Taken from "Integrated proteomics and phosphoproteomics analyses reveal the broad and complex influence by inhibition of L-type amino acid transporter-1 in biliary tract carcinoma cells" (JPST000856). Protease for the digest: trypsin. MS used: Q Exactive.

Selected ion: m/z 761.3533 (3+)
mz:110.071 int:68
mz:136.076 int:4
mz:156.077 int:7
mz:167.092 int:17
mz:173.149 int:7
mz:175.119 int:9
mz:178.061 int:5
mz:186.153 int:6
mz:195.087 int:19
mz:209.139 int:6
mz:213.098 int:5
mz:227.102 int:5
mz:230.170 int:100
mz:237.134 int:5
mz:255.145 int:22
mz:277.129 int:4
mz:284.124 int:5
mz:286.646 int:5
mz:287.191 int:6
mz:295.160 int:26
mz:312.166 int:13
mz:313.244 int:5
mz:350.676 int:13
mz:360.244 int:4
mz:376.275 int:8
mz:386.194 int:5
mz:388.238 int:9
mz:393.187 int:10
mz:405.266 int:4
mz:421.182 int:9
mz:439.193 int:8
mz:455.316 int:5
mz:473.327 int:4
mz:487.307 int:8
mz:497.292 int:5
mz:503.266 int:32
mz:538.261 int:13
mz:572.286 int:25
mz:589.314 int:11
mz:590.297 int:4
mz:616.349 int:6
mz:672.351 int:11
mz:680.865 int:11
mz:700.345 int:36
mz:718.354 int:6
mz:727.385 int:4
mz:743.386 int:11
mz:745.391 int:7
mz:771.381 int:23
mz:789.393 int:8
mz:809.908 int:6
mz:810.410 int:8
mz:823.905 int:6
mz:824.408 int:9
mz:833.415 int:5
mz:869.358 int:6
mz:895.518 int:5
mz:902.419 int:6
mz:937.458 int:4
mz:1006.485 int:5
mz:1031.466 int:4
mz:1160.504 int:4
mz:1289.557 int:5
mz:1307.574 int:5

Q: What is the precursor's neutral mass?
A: Using (m/z − 1.00728) × 3, the mass is 2281.038 Da.

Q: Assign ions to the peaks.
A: [(255.145, "y2+"), (312.166, "y3+"), (538.261, "y5+"), (895.518, "y6+"), (287.191, "b1+"), (388.238, "b2+"), (503.266, "b3+"), (869.358, "b6+"), (237.134, "y2-H2O+"), (572.286, "b4-H3PO4+"), (700.345, "b5-H3PO4+"), (771.381, "b6-H3PO4+"), (902.419, "b7-H3PO4+"), (1031.466, "b8-H3PO4+"), (1160.504, "b9-H3PO4+"), (1289.557, "b10-H3PO4+"), (823.905, "b11-H3PO4++"), (360.244, "a2+"), (284.124, "PEG internal"), (421.182, "PEGH internal"), (616.349, "EEK[+229.1629] internal"), (745.391, "EEEK[+229.1629] internal"), (110.071, "imm H"), (230.170, "intact tag"), (824.408, "b11-H3PO4++ 13C")]

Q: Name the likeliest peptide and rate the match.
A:
* [+229.1629]-GTDS[+79.9663]QAMEEEK[+229.1629]PEGHV	very strong, 99%

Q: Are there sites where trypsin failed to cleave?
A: There are none.

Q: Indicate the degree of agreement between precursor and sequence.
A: Since the calculated m/z is 761.3519, the error works out to +1.8 ppm.